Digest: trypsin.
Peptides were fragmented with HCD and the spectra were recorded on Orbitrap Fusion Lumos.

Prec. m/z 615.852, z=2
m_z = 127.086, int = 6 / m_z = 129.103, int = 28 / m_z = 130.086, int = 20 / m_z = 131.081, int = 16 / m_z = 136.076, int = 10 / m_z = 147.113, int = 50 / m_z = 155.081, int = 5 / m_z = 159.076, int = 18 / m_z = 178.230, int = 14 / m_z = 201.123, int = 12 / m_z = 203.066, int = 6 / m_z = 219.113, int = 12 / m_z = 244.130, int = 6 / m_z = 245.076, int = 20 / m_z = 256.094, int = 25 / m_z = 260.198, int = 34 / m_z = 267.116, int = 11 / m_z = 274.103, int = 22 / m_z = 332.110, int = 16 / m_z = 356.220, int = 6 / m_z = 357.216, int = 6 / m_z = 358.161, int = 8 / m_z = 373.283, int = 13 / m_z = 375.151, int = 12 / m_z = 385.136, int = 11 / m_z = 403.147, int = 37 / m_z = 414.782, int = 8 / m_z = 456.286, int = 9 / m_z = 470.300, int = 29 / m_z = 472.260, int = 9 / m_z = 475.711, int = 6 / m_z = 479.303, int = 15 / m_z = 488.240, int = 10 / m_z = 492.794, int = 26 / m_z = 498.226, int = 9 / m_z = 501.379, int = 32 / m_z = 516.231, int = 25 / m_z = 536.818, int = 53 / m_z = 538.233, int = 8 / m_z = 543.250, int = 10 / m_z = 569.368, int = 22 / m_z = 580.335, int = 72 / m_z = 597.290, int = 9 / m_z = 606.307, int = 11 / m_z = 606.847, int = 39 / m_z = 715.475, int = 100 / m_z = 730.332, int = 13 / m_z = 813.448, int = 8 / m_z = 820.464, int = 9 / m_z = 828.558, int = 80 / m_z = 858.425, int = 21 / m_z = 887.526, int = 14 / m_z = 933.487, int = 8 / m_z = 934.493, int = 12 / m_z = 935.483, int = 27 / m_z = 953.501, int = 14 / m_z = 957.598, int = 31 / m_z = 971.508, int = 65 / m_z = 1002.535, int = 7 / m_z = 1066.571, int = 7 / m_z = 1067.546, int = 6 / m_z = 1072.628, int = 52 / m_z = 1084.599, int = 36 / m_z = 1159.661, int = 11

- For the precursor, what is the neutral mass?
  1229.689 Da, obtained as 2 × (m/z − 1.00728).

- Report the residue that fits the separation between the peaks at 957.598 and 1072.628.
  The residue matching the gap of 115.030 is aspartate (D), residue mass 115.027.

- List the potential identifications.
  ASDELVDKIIK
Reliability: 0.99

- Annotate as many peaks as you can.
  - y6, 715.475
- y7, 828.558
- y10^2, 580.335
- b9, 971.508
- y9^2, 536.818
- y9, 1072.628
- y1, 147.113
- parent-18^2, 606.847
- b4, 403.147
- b10, 1084.599
- y2, 260.198
- y4, 501.379
- y8, 957.598
- y8-18^2, 470.300
- y1-18, 129.103
- b5, 516.231
- b3-18, 256.094
- b3, 274.103
- b8, 858.425
- DE internal, 245.076
- y1-17, 130.086
- b2, 159.076
- SDE internal, 332.110
- a2, 131.081
- y8^2, 479.303
- b9-18, 953.501
- b7, 730.332
- y3, 373.283
- a4, 375.151
- b4-18, 385.136
- y10, 1159.661
- a5, 488.240
- b5-18, 498.226
- b6-18, 597.290
- LVDK internal, 456.286
- DEL internal, 358.161
- y7^2, 414.782
- DKI internal, 357.216
- DK internal, 244.130
- SD internal, 203.066

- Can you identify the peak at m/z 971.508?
  What appears at m/z 971.508 is b9, namely the first 9 residues (ASDELVDKI), charge 1+.

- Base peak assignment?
  m/z 715.475 = y6; the last 6 residues (VDKIIK), charge 1+.